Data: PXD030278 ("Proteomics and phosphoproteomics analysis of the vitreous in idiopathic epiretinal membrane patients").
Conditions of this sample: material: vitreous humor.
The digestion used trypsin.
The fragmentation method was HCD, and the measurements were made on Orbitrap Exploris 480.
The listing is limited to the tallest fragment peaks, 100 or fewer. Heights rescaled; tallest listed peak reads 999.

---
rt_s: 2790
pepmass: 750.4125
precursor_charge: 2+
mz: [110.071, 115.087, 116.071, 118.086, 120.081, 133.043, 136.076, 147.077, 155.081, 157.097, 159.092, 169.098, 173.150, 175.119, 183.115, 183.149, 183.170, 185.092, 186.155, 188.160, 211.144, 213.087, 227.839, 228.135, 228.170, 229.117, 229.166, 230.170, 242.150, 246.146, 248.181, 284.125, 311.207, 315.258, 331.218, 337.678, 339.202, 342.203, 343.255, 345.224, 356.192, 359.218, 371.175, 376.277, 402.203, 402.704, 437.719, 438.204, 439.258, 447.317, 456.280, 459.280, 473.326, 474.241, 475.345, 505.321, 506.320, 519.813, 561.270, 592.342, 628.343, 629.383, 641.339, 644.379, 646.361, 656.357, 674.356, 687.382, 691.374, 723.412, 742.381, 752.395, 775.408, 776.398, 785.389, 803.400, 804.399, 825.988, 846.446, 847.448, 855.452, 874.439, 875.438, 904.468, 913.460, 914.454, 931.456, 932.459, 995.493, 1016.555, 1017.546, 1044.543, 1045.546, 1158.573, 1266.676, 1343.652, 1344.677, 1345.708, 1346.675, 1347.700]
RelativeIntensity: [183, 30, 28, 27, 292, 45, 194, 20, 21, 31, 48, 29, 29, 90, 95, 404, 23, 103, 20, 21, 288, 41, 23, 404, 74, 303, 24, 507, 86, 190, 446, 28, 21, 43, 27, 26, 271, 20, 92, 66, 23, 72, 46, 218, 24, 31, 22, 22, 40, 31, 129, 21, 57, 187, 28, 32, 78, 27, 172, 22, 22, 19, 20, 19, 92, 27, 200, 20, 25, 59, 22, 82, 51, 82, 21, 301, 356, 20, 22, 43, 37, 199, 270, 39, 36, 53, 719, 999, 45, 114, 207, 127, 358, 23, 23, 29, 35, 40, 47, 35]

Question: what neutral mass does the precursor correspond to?
Multiplying (m/z − 1.00728) by 2 gives a neutral mass of 1498.810 Da.

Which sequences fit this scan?
[TMT6plex]-EDSLEAGLPLQV (prob. 99%)

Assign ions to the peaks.
118.086 = y1+; 228.135 = y2-H2O+; 229.117 = y2-NH3+; 230.170 = tag ion; 242.150 = int(AGL); 246.146 = y2+; 331.218 = a1+; 339.202 = int(PLQ); 342.203 = y3-NH3+; 359.218 = b1+; 439.258 = y4-NH3+; 456.280 = y4+; 474.241 = b2+; 561.270 = b3+; 646.361 = a4+; 674.356 = b4+; 775.408 = a5+; 785.389 = b5-H2O+; 803.400 = b5+; 846.446 = a6+; 874.439 = b6+; 913.460 = b7-H2O+; 931.456 = b7+; 1044.543 = b8+

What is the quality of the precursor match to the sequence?
m/z calculated: 750.4114. Resulting error: +1.5 ppm.

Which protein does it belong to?
Chromogranin-A (CHGA, P10645), residues 400 to 411.